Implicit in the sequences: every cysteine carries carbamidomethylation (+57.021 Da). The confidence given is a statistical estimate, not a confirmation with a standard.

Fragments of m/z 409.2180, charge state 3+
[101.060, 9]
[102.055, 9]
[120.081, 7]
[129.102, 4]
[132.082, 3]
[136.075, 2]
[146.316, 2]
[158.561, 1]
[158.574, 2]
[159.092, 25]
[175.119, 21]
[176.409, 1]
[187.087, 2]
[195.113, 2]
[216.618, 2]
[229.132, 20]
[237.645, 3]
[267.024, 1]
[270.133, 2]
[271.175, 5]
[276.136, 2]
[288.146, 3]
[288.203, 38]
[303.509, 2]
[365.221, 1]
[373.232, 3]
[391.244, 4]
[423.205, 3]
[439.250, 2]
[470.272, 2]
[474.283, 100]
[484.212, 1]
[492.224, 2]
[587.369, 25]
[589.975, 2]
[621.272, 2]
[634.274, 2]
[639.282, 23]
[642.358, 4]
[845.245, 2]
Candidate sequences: {"M(ox)KFSELWLR": 0.99}
Modifications: oxidation on M1; Error: -0.3 ppm; Cleavages seen: 6 of 8; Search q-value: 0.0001; Taxon: Escherichia coli; Observed mass: 1224.632 Da; Order taken from the database: M1-K2, S4-E5
Fragment annotation: 474.28 y3, 288.20 y2, 587.37 y4, 159.09 Imm-W, 639.28 b5, 175.12 y1, 229.13 y3-NH3 2+, 102.06 Imm-E, 120.08 Imm-F, 271.18 y2-NH3, 237.65 y3 2+, 423.21 b3, 276.14 b2, 492.22 b4-H2O, 621.27 b5-H2O

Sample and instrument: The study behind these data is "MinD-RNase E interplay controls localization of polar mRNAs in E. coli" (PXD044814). organism=Escherichia coli. Recorded for this sample: strain: chi1488 (minicell-producing); material: minicells (cell poles); extract: anti-GFP pull-down of MS2-GFP-bound RNA, on-bead tryptic digest. Peptides were produced with trypsin as the protease. These spectra were measured on Q Exactive Plus. Fragment peaks have been charge-reduced to 1+ wherever their charge could be determined.